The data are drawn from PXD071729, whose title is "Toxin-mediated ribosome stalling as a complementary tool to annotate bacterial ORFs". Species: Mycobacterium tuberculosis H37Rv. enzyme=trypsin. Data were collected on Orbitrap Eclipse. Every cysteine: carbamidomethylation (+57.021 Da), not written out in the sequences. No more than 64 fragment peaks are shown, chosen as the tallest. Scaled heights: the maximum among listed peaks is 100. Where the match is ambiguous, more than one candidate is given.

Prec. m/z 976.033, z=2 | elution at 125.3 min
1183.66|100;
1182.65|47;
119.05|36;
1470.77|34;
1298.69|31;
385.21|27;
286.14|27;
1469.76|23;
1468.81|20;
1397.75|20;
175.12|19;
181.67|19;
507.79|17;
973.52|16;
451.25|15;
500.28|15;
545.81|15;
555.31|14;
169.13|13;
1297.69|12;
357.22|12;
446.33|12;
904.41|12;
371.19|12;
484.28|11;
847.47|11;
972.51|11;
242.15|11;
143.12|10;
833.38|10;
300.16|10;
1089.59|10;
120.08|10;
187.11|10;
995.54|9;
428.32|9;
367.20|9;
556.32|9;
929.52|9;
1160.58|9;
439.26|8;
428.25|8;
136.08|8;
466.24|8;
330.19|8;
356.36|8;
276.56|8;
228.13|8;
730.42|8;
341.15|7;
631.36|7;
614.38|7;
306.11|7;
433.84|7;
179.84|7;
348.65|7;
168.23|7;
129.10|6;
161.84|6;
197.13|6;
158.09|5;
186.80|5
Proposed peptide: GLDVVAVDPIPEMLDVLR, probability 90%
Mods: none
Cleavages seen: 8 of 17
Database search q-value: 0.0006
Source protein: Uncharacterized methyltransferase Rv3342 (Rv3342, P9WK01)
Taxon: Mycobacterium tuberculosis
Neutral mass: 1950.051 Da
Order taken from the database: G1-D3, P9-I10, P11-L17
Ion assignments:
1183.66|100 ?;
1182.65|47 y10;
119.05|36 ?;
1470.77|34 ?;
1298.69|31 ?;
385.21|27 b4;
286.14|27 b3;
1469.76|23 ?;
1468.81|20 ?;
1397.75|20 ?;
175.12|19 y1;
181.67|19 ?;
507.79|17 ?;
973.52|16 ?;
451.25|15 ?;
500.28|15 ?;
545.81|15 ?;
555.31|14 b6;
169.13|13 ?;
1297.69|12 y11;
357.22|12 a4;
446.33|12 ?;
904.41|12 ?;
371.19|12 ?;
484.28|11 b5;
847.47|11 ?;
972.51|11 y8;
242.15|11 ?;
143.12|10 a2;
833.38|10 ?;
300.16|10 ?;
1089.59|10 ?;
120.08|10 ?;
187.11|10 ?;
995.54|9 ?;
428.32|9 ?;
367.20|9 b4-H2O;
556.32|9 ?;
929.52|9 ?;
1160.58|9 ?;
439.26|8 ?;
428.25|8 ?;
136.08|8 ?;
466.24|8 ?;
330.19|8 ?;
356.36|8 ?;
276.56|8 ?;
228.13|8 ?;
730.42|8 ?;
341.15|7 ?;
631.36|7 ?;
614.38|7 ?;
306.11|7 ?;
433.84|7 ?;
179.84|7 ?;
348.65|7 ?;
168.23|7 ?;
129.10|6 ?;
161.84|6 ?;
197.13|6 ?;
158.09|5 y1-NH3;
186.80|5 ?